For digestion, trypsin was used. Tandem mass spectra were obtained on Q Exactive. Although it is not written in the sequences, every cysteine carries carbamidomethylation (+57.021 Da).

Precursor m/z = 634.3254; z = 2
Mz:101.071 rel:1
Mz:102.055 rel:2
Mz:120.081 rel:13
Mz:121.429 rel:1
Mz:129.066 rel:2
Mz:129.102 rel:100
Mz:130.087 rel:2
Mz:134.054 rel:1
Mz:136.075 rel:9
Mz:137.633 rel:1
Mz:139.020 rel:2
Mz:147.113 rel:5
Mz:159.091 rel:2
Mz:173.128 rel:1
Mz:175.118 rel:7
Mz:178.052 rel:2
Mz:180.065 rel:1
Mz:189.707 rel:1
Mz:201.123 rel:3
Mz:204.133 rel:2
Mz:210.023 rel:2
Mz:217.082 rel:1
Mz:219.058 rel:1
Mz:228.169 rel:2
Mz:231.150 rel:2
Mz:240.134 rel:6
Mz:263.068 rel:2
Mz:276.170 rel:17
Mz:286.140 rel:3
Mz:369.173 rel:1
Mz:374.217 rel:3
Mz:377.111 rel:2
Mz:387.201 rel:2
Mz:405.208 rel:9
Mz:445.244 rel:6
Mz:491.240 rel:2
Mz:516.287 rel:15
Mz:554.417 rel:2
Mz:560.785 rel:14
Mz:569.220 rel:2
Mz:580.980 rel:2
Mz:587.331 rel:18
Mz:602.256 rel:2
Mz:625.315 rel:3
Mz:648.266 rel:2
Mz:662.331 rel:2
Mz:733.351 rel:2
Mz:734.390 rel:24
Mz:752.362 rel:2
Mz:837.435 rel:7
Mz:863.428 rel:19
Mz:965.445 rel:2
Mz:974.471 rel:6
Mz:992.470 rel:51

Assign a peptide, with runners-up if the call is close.
FKEQ(+0.98)FAAAAAGR [0.99]

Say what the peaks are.
- 175.118: y(1) +R
- 374.217: y(4) +AAG
- 445.244: y(5) +A
- 516.287: y(6) +A
- 587.331: y(7) +A
- 734.390: y(8) +F
- 863.428: y(9) +Q(+0.98)
- 992.470: y(10) +E
- 560.785: y(11)++ +K
- 276.170: b(2) +FK
- 405.208: b(3) +E
- 752.362: b(6) +Q(+0.98)FA
- 974.471: y(10)-H2O
- 387.201: b(3)-H2O
- 625.315: p-H2O++
- 101.071: internal AG-CO
- 129.066: internal AG
- 102.055: immonium E
- 120.081: immonium F

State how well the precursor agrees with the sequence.
A theoretical m/z of 634.3251 puts the error at +0.4 ppm.

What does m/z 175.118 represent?
The annotation at m/z 175.118 is y(1), which stands for the last residue (R), charge 1+.